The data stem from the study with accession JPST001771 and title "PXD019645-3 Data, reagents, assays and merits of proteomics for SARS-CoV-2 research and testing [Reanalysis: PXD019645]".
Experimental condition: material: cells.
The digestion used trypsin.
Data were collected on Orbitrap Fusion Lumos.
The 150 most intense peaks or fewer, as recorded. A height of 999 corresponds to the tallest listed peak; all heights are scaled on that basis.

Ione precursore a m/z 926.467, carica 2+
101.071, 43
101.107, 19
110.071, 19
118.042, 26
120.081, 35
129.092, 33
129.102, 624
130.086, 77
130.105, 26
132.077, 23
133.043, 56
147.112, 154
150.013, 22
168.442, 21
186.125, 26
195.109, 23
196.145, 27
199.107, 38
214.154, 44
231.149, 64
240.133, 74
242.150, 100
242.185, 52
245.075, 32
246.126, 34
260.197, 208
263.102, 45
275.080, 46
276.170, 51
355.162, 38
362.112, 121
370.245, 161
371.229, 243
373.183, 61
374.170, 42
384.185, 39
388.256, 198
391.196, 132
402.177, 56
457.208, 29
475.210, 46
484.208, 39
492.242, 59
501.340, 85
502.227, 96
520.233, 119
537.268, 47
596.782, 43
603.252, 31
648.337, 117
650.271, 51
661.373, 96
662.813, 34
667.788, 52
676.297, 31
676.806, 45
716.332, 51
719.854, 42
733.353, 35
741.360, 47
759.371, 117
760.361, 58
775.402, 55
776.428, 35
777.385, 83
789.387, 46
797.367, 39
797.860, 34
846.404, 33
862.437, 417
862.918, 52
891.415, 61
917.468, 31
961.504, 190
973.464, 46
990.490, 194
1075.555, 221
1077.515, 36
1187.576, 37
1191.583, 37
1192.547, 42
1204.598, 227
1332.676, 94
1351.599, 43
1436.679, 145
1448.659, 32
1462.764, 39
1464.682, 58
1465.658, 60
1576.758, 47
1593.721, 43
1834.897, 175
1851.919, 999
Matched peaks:
  101.071 immonium Q
  101.107 a1
  120.081 immonium F
  129.102 y1-H2O
  130.086 y1-NH3
  130.105 y1-H2O isotope
  133.043 immonium C(cam)
  147.112 y1
  214.154 int IQ-CO
  242.150 int IQ
  242.185 y2-H2O
  245.075 int DE
  260.197 y2
  263.102 int FD
  275.080 int NC(cam)
  276.170 b2
  362.112 int SNC(cam)
  370.245 y3-H2O
  371.229 y3-NH3
  373.183 b3-H2O
  374.170 b3-NH3
  388.256 y3
  391.196 b3
  402.177 int C(cam)IQ
  492.242 a4
  501.340 y4
  502.227 b4-H2O
  520.233 b4
  648.337 b5
  661.373 y5
  667.788 b11-NH3 2+
  676.297 b11 2+
  759.371 b6-H2O
  760.361 b6-NH3
  775.402 y6
  777.385 b6
  862.437 y7
  891.415 b7
  917.468 precursor-H2O 2+
  961.504 y8
  973.464 b8-NH3
  990.490 b8
  1075.555 y9
  1077.515 b9
  1187.576 y10-NH3
  1191.583 b10
  1204.598 y10
  1332.676 y11
  1351.599 b11
  1436.679 a12
  1464.682 b12
  1576.758 y13
  1851.919 precursor
Rank 1: KFDEKENVSNC(cam)IQLK (0.99)
Modified residues: carbamidomethylation on C11; Bond coverage: 13 of 14; Observed mass: 1850.919 Da; Order not shown by the fragments: K1-F2